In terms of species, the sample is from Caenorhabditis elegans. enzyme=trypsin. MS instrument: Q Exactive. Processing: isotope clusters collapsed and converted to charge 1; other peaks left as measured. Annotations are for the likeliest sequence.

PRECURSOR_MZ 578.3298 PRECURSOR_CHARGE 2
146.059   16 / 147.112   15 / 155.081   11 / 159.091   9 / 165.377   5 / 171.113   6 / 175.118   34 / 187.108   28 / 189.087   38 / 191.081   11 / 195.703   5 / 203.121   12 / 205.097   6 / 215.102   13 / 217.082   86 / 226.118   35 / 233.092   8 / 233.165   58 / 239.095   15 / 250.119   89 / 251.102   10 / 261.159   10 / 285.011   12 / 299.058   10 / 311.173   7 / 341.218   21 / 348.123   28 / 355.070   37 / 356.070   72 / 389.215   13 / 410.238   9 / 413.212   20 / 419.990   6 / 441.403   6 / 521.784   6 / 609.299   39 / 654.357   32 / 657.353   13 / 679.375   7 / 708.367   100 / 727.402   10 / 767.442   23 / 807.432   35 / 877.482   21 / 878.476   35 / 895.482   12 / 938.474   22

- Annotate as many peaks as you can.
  {"147.112": "y1 +K", "413.212": "y3 +HE", "654.357": "y5 +IQ", "767.442": "y6 +I", "895.482": "y7 +Q", "521.784": "y8 2+ +F", "261.159": "b2 +LF", "389.215": "b3 +Q", "877.482": "y7-H2O", "878.476": "y7-NH3", "233.165": "a2"}

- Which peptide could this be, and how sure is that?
  #1 LFQIIQHEK (confident, 99%)